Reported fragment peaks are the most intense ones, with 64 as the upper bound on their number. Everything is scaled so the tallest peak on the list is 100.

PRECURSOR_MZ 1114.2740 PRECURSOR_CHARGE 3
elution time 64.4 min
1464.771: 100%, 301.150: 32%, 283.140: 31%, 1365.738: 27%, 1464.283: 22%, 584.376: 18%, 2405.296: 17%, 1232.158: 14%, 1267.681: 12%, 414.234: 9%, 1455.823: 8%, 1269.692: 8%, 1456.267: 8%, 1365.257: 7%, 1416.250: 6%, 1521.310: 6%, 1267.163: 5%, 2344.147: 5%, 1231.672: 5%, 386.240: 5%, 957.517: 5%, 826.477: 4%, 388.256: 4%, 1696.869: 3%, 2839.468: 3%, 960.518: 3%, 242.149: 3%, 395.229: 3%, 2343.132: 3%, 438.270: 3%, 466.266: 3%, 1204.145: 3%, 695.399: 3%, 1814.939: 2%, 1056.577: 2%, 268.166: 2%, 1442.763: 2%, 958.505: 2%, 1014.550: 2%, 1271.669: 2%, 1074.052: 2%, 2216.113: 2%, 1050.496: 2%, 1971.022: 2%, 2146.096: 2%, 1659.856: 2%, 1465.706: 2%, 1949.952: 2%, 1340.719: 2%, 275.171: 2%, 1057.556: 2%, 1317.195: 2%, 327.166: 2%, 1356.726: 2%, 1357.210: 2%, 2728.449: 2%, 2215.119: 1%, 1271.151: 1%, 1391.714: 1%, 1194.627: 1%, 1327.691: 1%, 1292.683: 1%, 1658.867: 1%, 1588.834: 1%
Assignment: ATQIPTPVAGPPSRPTLTGGTAGVGVMNQPVLQK [90%]
Modifications: none; Chemical formula: C146H246N42O45S; Theoretical neutral mass: 3339.7973 Da; Error: +0.9 ppm; Share of listed intensity explained: 45%; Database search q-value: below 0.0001; Taxon: Sordaria macrospora; Neutral mass: 3339.800 Da; Residues the ladder does not order: A1-Q3, P5-T6, P7-V8, P11-T21, G23-G25, N28-Q29, P30-V31, Q33-K34
Marked peaks:
275.171 → y2+
388.256 → y3+
584.376 → y5+
826.477 → y7+
957.517 → y8+
1056.577 → y9+
1269.692 → y12+
1340.719 → y13+
2405.296 → y24+
1231.672 → y25++
1267.163 → y26++
1365.257 → y28++
1464.283 → y30++
301.150 → b3+
414.234 → b4+
695.399 → y6-NH3+
1194.627 → y24-NH3++
283.140 → b3-H2O+
1356.726 → b14-NH3+
1588.834 → b33-H2O++
386.240 → a4+
242.149 → internal-QI
268.166 → internal-PVA
395.229 → internal-PTPV
438.270 → internal-QPVL
466.266 → internal-PTPVA

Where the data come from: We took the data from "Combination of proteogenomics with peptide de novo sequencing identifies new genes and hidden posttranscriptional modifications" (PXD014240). Organism of origin: Sordaria macrospora. Sample details: strain: R19027 (wild type); genotype: wild type; genome: PRJNA391581; material: mycelium; time: 7 days; medium: BMM liquid medium; method: trypsin digestion, pH 8. The peptides come from proteins digested with trypsin.